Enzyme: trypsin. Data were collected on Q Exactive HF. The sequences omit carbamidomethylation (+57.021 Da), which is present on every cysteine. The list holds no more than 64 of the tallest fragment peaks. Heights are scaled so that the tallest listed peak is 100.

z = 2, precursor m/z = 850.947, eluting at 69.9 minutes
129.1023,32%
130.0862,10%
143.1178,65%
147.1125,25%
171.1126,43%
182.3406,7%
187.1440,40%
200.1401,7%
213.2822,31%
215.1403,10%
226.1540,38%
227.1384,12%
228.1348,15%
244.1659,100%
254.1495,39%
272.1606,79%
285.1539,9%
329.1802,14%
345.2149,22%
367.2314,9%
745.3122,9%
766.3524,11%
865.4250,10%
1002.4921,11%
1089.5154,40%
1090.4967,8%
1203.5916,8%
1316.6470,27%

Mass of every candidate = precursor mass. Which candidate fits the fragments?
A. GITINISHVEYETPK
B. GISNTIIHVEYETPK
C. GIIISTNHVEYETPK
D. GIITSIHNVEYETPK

GITINISHVEYETPK, labeled A. A count of matched b and y ions gives 10 for A, 7 for B, 7 for C and 7 for D.

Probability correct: 99%
Marked peaks: 147.11 [y1] | 244.17 [y2] | 345.21 [y3] | 766.35 [y6] | 865.43 [y7] | 1002.49 [y8] | 1089.52 [y9] | 1316.65 [y11] | 171.11 [b2] | 272.16 [b3] | 129.10 [y1-18] | 130.09 [y1-17] | 226.15 [y2-18] | 227.14 [y2-17] | 254.15 [b3-18] | 367.23 [b4-18] | 143.12 [a2] | 187.14 [internal-IT-28] | 200.14 [internal-IN-28] | 215.14 [internal-IT] | 228.13 [internal-IN] | 329.18 [internal-TIN]